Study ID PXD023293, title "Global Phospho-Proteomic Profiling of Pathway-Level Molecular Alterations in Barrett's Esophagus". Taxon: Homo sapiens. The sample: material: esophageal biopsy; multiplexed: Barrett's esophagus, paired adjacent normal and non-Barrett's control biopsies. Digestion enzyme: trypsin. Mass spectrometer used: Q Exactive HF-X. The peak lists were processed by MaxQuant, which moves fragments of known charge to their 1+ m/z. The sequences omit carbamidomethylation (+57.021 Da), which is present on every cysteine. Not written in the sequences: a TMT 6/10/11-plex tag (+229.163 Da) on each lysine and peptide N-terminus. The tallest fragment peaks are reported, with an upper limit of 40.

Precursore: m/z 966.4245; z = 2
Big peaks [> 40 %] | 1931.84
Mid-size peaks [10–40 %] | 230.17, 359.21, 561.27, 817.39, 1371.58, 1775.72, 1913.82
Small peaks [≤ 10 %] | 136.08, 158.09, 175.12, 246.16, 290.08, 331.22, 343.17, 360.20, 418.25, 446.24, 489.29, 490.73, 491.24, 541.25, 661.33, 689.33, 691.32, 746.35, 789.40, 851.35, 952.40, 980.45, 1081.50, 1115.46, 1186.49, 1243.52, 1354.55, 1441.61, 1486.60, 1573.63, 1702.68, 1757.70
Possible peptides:
#1 ESDQGAYTCEAMNAR, 0.99
Precursor mass error: -0.4 ppm; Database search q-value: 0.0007; Protein match: Basement membrane-specific heparan sulfate proteoglycan core protein (HSPG2, P98160); Order taken from the database: E10-A11
Assigned peaks: {"1931.84": "precursor", "561.27": "b3", "1371.58": "y12", "230.17": "tag ion", "359.21": "b1", "817.39": "b6", "175.12": "y1", "1243.52": "y11", "1573.63": "y14", "331.22": "a1", "980.45": "b7", "746.35": "b5", "689.33": "b4", "1354.55": "y12-NH3", "446.24": "b2", "1115.46": "y9", "343.17": "y3-NH3", "1081.50": "b8", "789.40": "a6", "136.08": "immonium Y", "158.09": "y1-NH3", "1441.61": "b11", "952.40": "y8", "851.35": "y7", "246.16": "y2", "491.24": "y4", "661.33": "a4", "1186.49": "y10", "360.20": "y3", "290.08": "internal CE", "691.32": "y6", "418.25": "a2", "1486.60": "y13"}